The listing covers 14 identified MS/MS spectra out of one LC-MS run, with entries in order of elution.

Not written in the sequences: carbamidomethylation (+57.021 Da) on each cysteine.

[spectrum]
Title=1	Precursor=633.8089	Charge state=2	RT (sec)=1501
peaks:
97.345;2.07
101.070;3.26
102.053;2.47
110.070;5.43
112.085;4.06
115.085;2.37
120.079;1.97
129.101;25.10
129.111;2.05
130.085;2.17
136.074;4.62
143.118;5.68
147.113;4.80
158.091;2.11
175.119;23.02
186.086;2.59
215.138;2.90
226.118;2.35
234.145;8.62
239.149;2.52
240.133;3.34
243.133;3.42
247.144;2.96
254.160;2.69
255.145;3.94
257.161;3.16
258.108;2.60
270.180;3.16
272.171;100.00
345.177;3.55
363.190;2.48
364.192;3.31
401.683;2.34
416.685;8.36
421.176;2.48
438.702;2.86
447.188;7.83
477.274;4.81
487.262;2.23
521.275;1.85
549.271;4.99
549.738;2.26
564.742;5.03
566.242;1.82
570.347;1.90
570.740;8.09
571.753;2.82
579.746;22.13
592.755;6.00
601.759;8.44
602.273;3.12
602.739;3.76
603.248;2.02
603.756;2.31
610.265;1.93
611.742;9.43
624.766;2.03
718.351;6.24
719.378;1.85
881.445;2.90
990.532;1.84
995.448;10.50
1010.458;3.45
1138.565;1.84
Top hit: KQEYPAYDPR
Confidence: probable, 90%
Cleavages seen: 4 of 9 | Neutral mass: 1265.603 Da | Order taken from the database: K1-Q2, E3-Y4, P5-D8
Matched peaks: 101.070 (Imm-Q), 102.053 (Imm-E), 112.085 (Imm-R-NH3), 136.074 (Imm-Y), 158.091 (y1-NH3), 175.119 (y1), 239.149 (b2-H2O), 240.133 (b2-NH3), 254.160 (y2-H2O), 255.145 (y2-NH3), 257.161 (b2), 258.108 (internal QE), 272.171 (y2), 447.188 (internal PAYD), 521.275 (a4), 549.271 (b4), 718.351 (y6), 995.448 (b8), 1010.458 (y8)

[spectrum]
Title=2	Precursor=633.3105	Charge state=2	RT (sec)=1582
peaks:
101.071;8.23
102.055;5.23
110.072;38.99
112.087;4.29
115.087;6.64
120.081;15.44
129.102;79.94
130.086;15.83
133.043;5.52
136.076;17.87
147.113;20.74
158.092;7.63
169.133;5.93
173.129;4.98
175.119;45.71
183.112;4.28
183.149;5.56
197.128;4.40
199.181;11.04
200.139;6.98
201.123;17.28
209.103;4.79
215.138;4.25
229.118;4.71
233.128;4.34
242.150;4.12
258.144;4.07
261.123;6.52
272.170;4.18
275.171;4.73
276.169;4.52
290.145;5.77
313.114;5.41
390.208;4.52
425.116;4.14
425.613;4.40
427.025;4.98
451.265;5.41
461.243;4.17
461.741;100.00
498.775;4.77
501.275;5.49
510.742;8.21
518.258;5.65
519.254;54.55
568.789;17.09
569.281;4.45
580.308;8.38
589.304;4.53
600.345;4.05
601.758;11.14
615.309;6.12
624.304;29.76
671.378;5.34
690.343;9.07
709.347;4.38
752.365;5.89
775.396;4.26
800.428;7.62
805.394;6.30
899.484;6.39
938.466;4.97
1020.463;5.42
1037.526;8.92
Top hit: EVDGREEYIR
Confidence: secure, 99%
Cleavages seen: 7 of 9 | Neutral mass: 1264.606 Da | Order taken from the database: G4-R5, Y8-I9
Matched peaks: 102.055 (a1), 112.087 (Imm-R-NH3), 136.076 (Imm-Y), 158.092 (y1-NH3), 175.119 (y1), 201.123 (a2), 229.118 (b2), 451.265 (y3), 461.741 (y7^2), 510.742 (y8-NH3^2), 519.254 (y8^2), 568.789 (y9^2), 580.308 (y4), 624.304 (precursor-H2O^2), 709.347 (y5)

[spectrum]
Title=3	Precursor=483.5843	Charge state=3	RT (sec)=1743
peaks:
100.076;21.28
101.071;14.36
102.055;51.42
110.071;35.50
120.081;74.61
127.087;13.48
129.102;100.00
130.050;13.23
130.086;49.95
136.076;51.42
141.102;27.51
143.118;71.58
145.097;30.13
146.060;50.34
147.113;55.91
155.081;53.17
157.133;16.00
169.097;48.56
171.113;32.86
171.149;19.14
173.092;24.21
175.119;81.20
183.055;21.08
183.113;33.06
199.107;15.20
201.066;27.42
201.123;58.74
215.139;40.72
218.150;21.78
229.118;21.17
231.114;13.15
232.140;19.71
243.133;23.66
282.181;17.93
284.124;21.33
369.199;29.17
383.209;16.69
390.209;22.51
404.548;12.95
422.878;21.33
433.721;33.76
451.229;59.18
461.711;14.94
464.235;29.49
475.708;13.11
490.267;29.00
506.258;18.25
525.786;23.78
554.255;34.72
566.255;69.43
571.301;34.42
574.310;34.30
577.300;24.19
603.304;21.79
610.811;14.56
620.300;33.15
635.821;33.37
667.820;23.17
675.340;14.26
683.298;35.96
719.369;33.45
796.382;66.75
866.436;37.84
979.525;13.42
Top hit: ATEPALFVNHHGR
Confidence: secure, 99%
Cleavages seen: 11 of 12 | Neutral mass: 1447.731 Da | Order taken from the database: A1-T2
Matched peaks: 102.055 (Imm-E), 110.071 (Imm-H), 120.081 (Imm-F), 145.097 (a2), 155.081 (b2-H2O), 173.092 (b2), 175.119 (y1), 232.140 (y2), 282.181 (internal PAL), 284.124 (b3-H2O), 369.199 (y3), 383.209 (y10^3), 433.721 (y7^2), 490.267 (y8^2), 506.258 (y4), 525.786 (y9^2), 574.310 (y10^2), 620.300 (y5), 719.369 (y6), 866.436 (y7), 979.525 (y8)

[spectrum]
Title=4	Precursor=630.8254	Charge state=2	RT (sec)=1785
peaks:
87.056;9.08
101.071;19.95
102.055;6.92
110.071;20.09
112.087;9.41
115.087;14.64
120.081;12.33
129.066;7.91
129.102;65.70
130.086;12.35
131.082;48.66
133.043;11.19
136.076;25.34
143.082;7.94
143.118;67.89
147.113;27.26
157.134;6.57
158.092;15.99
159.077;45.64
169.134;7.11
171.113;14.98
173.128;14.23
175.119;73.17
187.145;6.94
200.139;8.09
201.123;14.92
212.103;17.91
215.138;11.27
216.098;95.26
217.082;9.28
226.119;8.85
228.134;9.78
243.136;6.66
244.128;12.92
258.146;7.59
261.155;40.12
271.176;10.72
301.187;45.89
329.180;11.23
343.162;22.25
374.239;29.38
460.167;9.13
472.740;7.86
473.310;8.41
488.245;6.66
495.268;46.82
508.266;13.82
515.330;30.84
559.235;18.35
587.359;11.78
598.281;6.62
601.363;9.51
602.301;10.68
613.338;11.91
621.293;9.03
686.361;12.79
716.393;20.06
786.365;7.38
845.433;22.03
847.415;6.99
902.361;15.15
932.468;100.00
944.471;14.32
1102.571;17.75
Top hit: SAGISEDQVINK
Confidence: secure, 99%
Cleavages seen: 10 of 11 | Neutral mass: 1259.636 Da | Order taken from the database: S1-A2
Matched peaks: 87.056 (Imm-N), 101.071 (Imm-Q), 102.055 (Imm-E), 129.102 (y1-H2O), 130.086 (y1-NH3), 131.082 (a2), 147.113 (y1), 159.077 (b2), 216.098 (b3), 244.128 (y2-NH3), 258.146 (internal GIS), 261.155 (y2), 301.187 (a4), 329.180 (b4), 343.162 (internal DQV), 374.239 (y3), 460.167 (internal SEDQ), 473.310 (y4), 601.363 (y5), 716.393 (y6), 845.433 (y7), 932.468 (y8), 1102.571 (y10)

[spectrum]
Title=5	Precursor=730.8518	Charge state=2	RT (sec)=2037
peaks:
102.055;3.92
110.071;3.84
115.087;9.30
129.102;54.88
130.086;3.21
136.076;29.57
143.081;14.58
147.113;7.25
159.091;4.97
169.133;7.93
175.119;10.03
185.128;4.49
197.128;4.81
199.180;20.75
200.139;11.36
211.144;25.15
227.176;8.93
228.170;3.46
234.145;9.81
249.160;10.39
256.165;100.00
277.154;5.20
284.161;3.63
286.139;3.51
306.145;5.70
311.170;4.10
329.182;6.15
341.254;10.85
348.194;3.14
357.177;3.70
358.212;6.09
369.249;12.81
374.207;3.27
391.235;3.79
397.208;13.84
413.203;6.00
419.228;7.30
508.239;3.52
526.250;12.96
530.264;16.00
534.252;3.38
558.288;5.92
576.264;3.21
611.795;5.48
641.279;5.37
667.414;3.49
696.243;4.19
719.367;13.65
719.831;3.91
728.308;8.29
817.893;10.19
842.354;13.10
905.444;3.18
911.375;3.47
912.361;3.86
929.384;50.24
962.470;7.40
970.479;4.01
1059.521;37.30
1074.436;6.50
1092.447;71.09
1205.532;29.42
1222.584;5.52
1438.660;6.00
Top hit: AAIIYSNSDEYSK
Confidence: secure, 99%
Cleavages seen: 11 of 12 | Neutral mass: 1459.689 Da | Order taken from the database: none
Matched peaks: 102.055 (Imm-E), 115.087 (a2), 129.102 (y1-H2O), 130.086 (y1-NH3), 136.076 (Imm-Y), 143.081 (b2), 147.113 (y1), 185.128 (internal AI), 199.180 (internal II-CO), 227.176 (internal II), 228.170 (a3), 234.145 (y2), 249.160 (internal IY-CO), 256.165 (b3), 277.154 (internal IY), 341.254 (a4), 369.249 (b4), 397.208 (y3), 508.239 (y4-H2O), 526.250 (y4), 641.279 (y5), 728.308 (y6), 842.354 (y7), 911.375 (y8-H2O), 912.361 (y8-NH3), 929.384 (y8), 1074.436 (y9-H2O), 1092.447 (y9), 1205.532 (y10)
Likely also present: AKEASAPVSEYPGWGKETER, 3+, precursor 731.36. Ions: 175.119 (y1), 200.139 (b2), 329.182 (b3), 534.252 (y4), 558.288 (b6), 719.367 (y6), 905.444 (y7), 962.470 (y8), 970.479 (b10), 1059.521 (y9), 1222.584 (y10), 1438.660 (y12)

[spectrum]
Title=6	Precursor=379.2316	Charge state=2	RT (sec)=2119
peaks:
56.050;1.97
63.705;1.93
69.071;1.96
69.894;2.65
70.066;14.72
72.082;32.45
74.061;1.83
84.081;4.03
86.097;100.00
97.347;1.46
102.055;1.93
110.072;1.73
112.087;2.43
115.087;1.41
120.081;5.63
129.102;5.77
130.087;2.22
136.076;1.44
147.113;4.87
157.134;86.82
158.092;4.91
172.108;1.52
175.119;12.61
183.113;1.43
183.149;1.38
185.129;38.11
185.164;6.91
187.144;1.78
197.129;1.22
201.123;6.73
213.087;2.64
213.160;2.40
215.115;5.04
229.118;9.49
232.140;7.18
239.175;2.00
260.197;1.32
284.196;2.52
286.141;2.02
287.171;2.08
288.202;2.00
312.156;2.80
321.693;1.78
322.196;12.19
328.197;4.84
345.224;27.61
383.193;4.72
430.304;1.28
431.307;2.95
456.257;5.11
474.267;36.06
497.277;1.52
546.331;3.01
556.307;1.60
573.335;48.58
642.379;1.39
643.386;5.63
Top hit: ALVELGR
Confidence: secure, 99%
Cleavages seen: 5 of 6 | Neutral mass: 756.449 Da | Order taken from the database: A1-L2
Matched peaks: 72.082 (Imm-V), 86.097 (Imm-L/I), 102.055 (Imm-E), 112.087 (Imm-R-NH3), 157.134 (a2), 158.092 (y1-NH3), 175.119 (y1), 185.129 (b2), 185.164 (internal LV-CO), 201.123 (internal VE-CO), 213.160 (internal LV), 215.115 (y2-NH3), 229.118 (internal VE), 232.140 (y2), 284.196 (b3), 287.171 (y5^2), 328.197 (y3-NH3), 345.224 (y3), 456.257 (y4-H2O), 474.267 (y4), 556.307 (y5-NH3), 573.335 (y5)

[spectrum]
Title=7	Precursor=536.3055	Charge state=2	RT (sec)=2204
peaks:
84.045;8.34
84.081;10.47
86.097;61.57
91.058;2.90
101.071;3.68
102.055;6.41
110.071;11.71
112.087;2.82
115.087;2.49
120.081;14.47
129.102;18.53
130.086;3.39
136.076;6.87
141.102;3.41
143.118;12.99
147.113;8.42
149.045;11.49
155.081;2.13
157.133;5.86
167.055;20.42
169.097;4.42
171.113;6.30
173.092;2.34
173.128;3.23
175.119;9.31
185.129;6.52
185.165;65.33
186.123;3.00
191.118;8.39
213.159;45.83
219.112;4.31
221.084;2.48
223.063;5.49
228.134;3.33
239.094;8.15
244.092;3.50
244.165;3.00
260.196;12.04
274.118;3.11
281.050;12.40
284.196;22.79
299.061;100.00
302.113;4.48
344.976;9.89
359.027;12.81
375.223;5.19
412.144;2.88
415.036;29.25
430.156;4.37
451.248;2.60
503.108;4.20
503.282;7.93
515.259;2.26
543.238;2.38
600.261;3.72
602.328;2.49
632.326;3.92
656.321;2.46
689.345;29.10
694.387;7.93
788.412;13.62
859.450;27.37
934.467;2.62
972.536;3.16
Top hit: VLAVGEGADLK
Confidence: secure, 99%
Cleavages seen: 9 of 10 | Neutral mass: 1070.596 Da | Order taken from the database: G7-A8
Matched peaks: 84.045 (Imm-E-H2O), 84.081 (Imm-K-NH3), 86.097 (Imm-L/I), 102.055 (Imm-E), 129.102 (y1-H2O), 130.086 (y1-NH3), 143.118 (internal AV-CO), 147.113 (y1), 157.133 (internal LA-CO), 171.113 (internal AV), 185.129 (internal LA), 185.165 (a2), 213.159 (b2), 228.134 (internal AVG), 244.092 (internal GEG), 260.196 (y2), 284.196 (b3), 375.223 (y3), 503.282 (y5), 632.326 (y6), 689.345 (y7), 788.412 (y8), 859.450 (y9), 972.536 (y10)

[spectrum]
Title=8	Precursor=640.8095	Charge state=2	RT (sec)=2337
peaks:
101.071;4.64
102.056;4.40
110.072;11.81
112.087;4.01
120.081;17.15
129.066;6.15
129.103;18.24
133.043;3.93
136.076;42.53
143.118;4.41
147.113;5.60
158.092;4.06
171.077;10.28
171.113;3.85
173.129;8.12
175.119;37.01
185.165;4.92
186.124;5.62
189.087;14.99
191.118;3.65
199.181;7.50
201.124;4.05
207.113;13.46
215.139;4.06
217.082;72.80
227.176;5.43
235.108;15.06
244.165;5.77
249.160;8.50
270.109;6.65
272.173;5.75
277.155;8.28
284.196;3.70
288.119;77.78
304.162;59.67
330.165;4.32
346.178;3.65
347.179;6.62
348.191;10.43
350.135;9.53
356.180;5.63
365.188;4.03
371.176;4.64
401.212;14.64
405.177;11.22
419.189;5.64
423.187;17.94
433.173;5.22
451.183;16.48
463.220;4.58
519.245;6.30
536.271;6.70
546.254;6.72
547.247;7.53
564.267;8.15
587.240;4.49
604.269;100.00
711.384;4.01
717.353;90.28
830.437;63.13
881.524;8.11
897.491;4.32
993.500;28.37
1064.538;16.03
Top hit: TDAYLLGQDER
Confidence: secure, 99%
Cleavages seen: 9 of 10 | Neutral mass: 1279.604 Da | Order taken from the database: T1-D2
Matched peaks: 101.071 (Imm-Q), 102.056 (Imm-E), 112.087 (Imm-R-NH3), 136.076 (Imm-Y), 143.118 (internal LG-CO), 158.092 (y1-NH3), 171.113 (internal LG), 175.119 (y1), 189.087 (a2), 199.181 (internal LL-CO), 207.113 (internal AY-CO), 217.082 (b2), 227.176 (internal LL), 235.108 (internal AY), 249.160 (internal YL-CO), 270.109 (b3-H2O), 277.155 (internal YL), 284.196 (internal LLG), 288.119 (b3), 304.162 (y2), 348.191 (internal AYL), 350.135 (internal DAY), 419.189 (y3), 423.187 (a4), 433.173 (b4-H2O), 451.183 (b4), 463.220 (internal DAYL), 536.271 (a5), 546.254 (b5-H2O), 547.247 (y4), 564.267 (b5), 587.240 (y5-NH3), 604.269 (y5), 717.353 (y6), 830.437 (y7), 993.500 (y8), 1064.538 (y9)

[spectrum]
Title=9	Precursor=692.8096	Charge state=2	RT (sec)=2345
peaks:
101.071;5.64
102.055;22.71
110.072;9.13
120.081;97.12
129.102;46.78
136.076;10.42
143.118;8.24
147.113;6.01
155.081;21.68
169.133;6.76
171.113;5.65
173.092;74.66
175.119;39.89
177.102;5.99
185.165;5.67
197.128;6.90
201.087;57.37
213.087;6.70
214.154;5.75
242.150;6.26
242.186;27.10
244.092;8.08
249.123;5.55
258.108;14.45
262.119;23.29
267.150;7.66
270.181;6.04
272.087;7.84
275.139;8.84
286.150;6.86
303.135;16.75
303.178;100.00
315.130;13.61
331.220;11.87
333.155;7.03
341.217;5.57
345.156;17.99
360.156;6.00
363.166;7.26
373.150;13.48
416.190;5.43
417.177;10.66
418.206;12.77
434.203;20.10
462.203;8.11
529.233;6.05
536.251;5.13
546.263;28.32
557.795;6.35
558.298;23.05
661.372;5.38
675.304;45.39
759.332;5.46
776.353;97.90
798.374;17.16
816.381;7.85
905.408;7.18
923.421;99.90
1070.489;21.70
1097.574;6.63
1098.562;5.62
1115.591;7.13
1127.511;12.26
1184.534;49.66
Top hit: AEGGFFTEQDQR
Confidence: secure, 99%
Cleavages seen: 10 of 11 | Neutral mass: 1383.605 Da | Order taken from the database: A1-E2
Matched peaks: 101.071 (Imm-Q), 102.055 (Imm-E), 120.081 (Imm-F), 173.092 (a2), 175.119 (y1), 201.087 (b2), 244.092 (internal QD), 249.123 (internal FT), 258.108 (b3), 262.119 (internal GGF), 286.150 (y2-NH3), 303.178 (y2), 315.130 (b4), 418.206 (y3), 434.203 (a5), 462.203 (b5), 529.233 (y4-NH3), 546.263 (y4), 675.304 (y5), 759.332 (y6-NH3), 776.353 (y6), 905.408 (y7-H2O), 923.421 (y7), 1070.489 (y8), 1127.511 (y9), 1184.534 (y10)

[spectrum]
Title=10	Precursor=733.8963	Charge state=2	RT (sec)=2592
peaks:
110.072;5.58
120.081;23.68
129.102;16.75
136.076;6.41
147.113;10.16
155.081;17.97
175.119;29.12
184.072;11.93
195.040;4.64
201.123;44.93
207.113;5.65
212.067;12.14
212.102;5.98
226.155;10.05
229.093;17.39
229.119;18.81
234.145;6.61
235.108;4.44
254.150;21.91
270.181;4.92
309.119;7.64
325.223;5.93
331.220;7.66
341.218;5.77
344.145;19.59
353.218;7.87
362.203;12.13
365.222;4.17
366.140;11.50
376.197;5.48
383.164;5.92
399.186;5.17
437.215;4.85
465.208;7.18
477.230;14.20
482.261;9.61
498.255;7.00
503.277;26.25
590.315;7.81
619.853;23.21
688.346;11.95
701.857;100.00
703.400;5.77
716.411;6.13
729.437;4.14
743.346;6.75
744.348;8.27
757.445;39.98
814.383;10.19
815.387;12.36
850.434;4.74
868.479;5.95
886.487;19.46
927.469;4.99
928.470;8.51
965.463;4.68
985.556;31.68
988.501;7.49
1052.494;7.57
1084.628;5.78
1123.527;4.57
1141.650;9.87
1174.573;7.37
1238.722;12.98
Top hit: NNPGVVEPATEVLK
Confidence: secure, 99%
Cleavages seen: 7 of 13 | Neutral mass: 1465.778 Da | Order taken from the database: P8-L13
Matched peaks: 129.102 (y1-H2O), 147.113 (y1), 212.067 (b2-NH3), 229.093 (b2), 254.150 (internal PGV), 309.119 (b3-NH3), 353.218 (internal PGVV), 366.140 (b4-NH3), 383.164 (b4), 399.186 (internal EPAT), 465.208 (b5-NH3), 482.261 (internal PGVVE), 498.255 (internal PATEV), 619.853 (y12^2), 757.445 (y7), 868.479 (y8-H2O), 886.487 (y8), 985.556 (y9), 1084.628 (y10), 1141.650 (y11)

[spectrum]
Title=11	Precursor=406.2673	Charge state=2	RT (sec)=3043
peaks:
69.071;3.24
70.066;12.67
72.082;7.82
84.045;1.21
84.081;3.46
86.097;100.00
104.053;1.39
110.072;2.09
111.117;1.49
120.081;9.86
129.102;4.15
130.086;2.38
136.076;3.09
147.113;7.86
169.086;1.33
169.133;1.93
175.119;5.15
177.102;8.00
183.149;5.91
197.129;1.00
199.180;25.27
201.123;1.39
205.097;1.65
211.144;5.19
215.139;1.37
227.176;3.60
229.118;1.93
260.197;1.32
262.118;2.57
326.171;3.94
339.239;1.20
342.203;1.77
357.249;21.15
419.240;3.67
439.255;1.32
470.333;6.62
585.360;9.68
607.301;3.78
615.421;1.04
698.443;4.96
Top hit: IIDLPIK
Confidence: secure, 99%
Cleavages seen: 6 of 6 | Neutral mass: 810.520 Da | Order taken from the database: none
Matched peaks: 70.066 (Imm-P), 84.081 (Imm-K-NH3), 86.097 (Imm-L/I), 129.102 (y1-H2O), 130.086 (y1-NH3), 147.113 (y1), 183.149 (internal LP-CO), 199.180 (a2), 201.123 (internal ID-CO), 211.144 (internal LP), 227.176 (b2), 229.118 (internal ID), 260.197 (y2), 326.171 (internal DLP), 339.239 (y3-H2O), 342.203 (b3), 357.249 (y3), 439.255 (internal IDLP), 470.333 (y4), 585.360 (y5), 698.443 (y6)

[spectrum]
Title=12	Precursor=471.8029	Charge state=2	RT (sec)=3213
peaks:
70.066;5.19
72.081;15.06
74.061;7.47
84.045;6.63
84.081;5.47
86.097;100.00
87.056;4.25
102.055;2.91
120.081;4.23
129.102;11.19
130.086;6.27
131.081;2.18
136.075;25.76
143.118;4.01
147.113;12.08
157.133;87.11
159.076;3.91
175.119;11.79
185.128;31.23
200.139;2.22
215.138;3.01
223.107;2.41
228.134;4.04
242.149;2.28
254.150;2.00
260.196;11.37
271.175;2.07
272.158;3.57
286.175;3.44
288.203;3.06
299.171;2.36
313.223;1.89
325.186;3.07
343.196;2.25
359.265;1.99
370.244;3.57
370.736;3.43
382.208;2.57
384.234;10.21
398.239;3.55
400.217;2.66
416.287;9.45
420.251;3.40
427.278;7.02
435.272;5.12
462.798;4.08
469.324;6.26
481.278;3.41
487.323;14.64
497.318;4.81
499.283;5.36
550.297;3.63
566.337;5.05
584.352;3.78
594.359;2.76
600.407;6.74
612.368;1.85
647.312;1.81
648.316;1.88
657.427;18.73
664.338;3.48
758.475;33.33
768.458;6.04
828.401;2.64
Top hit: ALTGLAGVLK
Confidence: secure, 99%
Cleavages seen: 8 of 9 | Neutral mass: 941.591 Da | Order taken from the database: A1-L2
Matched peaks: 72.081 (Imm-V), 74.061 (Imm-T), 84.081 (Imm-K-NH3), 86.097 (Imm-L/I), 129.102 (y1-H2O), 130.086 (y1-NH3), 131.081 (internal TG-CO), 147.113 (y1), 157.133 (a2), 159.076 (internal TG), 185.128 (b2), 215.138 (internal LT), 228.134 (internal AGV), 242.149 (internal GLA), 254.150 (internal LTG-H2O), 260.196 (y2), 272.158 (internal LTG), 286.175 (b3), 299.171 (internal GLAG), 325.186 (b4-H2O), 343.196 (b4), 359.265 (y3), 370.736 (y8-H2O^2), 416.287 (y4), 427.278 (y9-H2O^2), 462.798 (precursor-H2O^2), 487.323 (y5), 600.407 (y6), 657.427 (y7), 758.475 (y8)
Likely also present: RLNISYNDFIR, 3+, precursor 470.92. Ions: 175.119 (y1), 288.203 (y2), 384.234 (b3), 435.272 (y3), 497.318 (b4), 550.297 (y4), 584.352 (b5), 664.338 (y5)

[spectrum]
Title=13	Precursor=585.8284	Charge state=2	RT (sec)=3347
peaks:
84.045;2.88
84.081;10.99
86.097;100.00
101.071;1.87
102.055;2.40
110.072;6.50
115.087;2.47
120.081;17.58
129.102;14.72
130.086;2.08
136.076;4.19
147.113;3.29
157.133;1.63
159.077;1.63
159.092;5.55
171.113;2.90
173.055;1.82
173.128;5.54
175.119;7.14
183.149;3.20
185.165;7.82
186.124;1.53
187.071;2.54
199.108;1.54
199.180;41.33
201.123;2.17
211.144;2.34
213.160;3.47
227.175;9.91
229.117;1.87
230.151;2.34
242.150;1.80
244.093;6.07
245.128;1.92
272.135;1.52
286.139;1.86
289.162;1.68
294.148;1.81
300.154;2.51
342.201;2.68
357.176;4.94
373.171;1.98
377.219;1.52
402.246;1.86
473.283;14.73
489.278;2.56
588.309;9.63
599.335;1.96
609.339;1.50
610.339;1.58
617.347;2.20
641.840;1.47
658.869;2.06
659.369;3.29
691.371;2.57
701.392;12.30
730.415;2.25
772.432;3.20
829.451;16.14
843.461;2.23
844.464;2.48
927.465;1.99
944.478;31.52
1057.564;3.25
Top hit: LLDGALDALNR
Confidence: secure, 99%
Cleavages seen: 10 of 10 | Protein: 6,7-dimethyl-8-ribityllumazine synthase (ribH, Q2RK04) | Neutral mass: 1169.642 Da | Order taken from the database: none
Matched peaks: 86.097 (Imm-L/I), 159.077 (internal DA-CO), 173.055 (internal DG), 175.119 (y1), 187.071 (internal DA), 199.180 (a2), 201.123 (internal LD-CO), 227.175 (b2), 229.117 (internal LD), 242.150 (internal GAL), 244.093 (internal DGA), 272.135 (y2-NH3), 286.139 (internal LDG), 289.162 (y2), 300.154 (internal ALD), 342.201 (b3), 357.176 (internal LDGA), 402.246 (y3), 473.283 (y4), 588.309 (y5), 701.392 (y6), 772.432 (y7), 829.451 (y8), 944.478 (y9), 1057.564 (y10)

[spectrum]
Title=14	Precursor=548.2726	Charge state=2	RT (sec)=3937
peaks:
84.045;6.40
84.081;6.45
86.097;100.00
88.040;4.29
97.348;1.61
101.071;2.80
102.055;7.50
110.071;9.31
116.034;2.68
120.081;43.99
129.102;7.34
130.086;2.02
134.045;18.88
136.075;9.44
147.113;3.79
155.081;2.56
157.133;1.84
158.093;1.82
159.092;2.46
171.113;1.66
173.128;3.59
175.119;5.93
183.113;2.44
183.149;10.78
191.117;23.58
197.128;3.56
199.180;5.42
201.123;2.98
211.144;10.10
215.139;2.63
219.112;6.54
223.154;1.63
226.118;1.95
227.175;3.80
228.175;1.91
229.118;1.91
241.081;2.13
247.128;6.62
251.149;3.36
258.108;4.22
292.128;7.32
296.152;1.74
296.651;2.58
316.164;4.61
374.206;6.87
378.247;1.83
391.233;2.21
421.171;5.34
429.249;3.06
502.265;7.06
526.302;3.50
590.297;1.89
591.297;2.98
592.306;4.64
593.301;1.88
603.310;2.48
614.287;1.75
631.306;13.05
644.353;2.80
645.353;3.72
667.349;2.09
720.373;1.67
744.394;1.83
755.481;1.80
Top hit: AFPLYQELD
Confidence: secure, 99%
Cleavages seen: 7 of 8 | Protein: Serine hydroxymethyltransferase (glyA, Q2RFW7) | Neutral mass: 1094.531 Da | Order taken from the database: A1-F2
Matched peaks: 84.045 (Imm-E-H2O), 86.097 (Imm-L/I), 88.040 (Imm-D), 101.071 (Imm-Q), 102.055 (Imm-E), 116.034 (y1-H2O), 120.081 (Imm-F), 134.045 (y1), 136.075 (Imm-Y), 183.149 (internal PL-CO), 191.117 (a2), 211.144 (internal PL), 219.112 (b2), 229.118 (y2-H2O), 247.128 (y2), 258.108 (internal QE), 292.128 (internal YQ), 316.164 (b3), 374.206 (internal PLY), 421.171 (internal YQE), 429.249 (b4), 502.265 (internal PLYQ), 592.306 (b5), 631.306 (internal PLYQE), 720.373 (b6), 744.394 (internal PLYQEL)

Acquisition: Sample from Moorella thermoacetica ATCC 39073. Spores lysed by bead beating, proteins given a short SDS-PAGE migration and in-gel trypsin digestion; nanoLC C18 75-min gradient on a Q Exactive Plus, data-dependent HCD, label-free spectral counting. Sample details: strain: ATCC 39073; material: spores; treatment: sporulation at 55 °C; medium: meat liver agar; extract: total spore protein extract. Cleaved with trypsin. Instrument: Exactive Plus (fragmentation by HCD).